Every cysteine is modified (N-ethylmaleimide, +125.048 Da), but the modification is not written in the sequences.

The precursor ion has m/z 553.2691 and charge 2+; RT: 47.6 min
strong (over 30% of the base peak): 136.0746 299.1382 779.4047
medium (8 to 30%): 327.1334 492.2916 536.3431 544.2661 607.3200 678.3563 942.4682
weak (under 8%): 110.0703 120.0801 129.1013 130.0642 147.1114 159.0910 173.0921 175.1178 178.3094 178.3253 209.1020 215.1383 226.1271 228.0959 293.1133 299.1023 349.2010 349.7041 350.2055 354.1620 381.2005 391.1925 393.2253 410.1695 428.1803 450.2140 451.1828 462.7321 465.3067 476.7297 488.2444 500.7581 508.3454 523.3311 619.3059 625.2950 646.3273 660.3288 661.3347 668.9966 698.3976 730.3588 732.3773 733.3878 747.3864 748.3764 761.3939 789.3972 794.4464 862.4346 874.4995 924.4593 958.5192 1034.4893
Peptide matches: {"YYTADVAFR": "confident"}
Modifications: none | Formula: C52H72N12O15 | Explained intensity: 68% | Bonds covered: 7 of 8 | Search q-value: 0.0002 | Observed mass: 1104.524 Da | Order not fixed by the main ion series: A7-F8
Marked peaks:
120.0801	Imm-F
136.0746	Imm-Y
173.0921	internal TA
175.1178	y1
299.1382	a2
327.1334	b2
381.2005	y7-H2O²⁺
393.2253	y3
410.1695	b3-H2O
428.1803	b3
451.1828	internal YTAD
462.7321	y8-H2O²⁺
492.2916	y4
544.2661	p-H2O²⁺
607.3200	y5
661.3347	y6-NH3
678.3563	y6
761.3939	y7-H2O
779.4047	y7
924.4593	y8-H2O
942.4682	y8

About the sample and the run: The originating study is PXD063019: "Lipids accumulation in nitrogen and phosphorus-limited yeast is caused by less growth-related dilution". The study covers Yarrowia lipolytica and Rhodotorula toruloides. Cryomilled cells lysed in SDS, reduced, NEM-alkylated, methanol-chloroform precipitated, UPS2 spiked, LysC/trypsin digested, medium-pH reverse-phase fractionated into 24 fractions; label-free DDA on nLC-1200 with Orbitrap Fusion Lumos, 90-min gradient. Conditions of this sample: strain: IFO0880; material: cells; method: label-free data-dependent acquisition, Orbitrap Fusion Lumos. Cleavage enzyme: trypsin. Fragmentation: HCD.